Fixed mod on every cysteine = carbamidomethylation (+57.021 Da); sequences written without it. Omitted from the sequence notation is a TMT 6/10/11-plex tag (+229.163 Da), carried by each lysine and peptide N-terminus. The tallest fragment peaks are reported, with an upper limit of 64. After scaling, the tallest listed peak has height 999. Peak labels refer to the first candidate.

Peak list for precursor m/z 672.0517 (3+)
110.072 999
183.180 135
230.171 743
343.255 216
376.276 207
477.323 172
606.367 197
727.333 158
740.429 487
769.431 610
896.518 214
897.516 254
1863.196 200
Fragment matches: y1+ = 376.276, y2+ = 477.323, y3+ = 606.367, y4+ = 769.431, b1+ = 343.255, b4+ = 740.429, b6+ = 896.518, imm(H) = 110.072, intact tag = 230.171
Likeliest peptide: LPWNVGVLHYETK (confident, 99%)
Chemical formula: C90[13C]8H150N20[15N]2O23; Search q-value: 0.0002; Organism: Danio rerio; Observed mass: 2013.133 Da; Order taken from the database: P2-N4, V5-G6, V7-H9

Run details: Sample: Danio rerio. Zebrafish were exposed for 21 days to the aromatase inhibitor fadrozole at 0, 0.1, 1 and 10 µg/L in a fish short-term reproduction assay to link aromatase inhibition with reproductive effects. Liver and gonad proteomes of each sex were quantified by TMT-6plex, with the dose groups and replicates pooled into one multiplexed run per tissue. Digest: trypsin. Instrument | Q Exactive.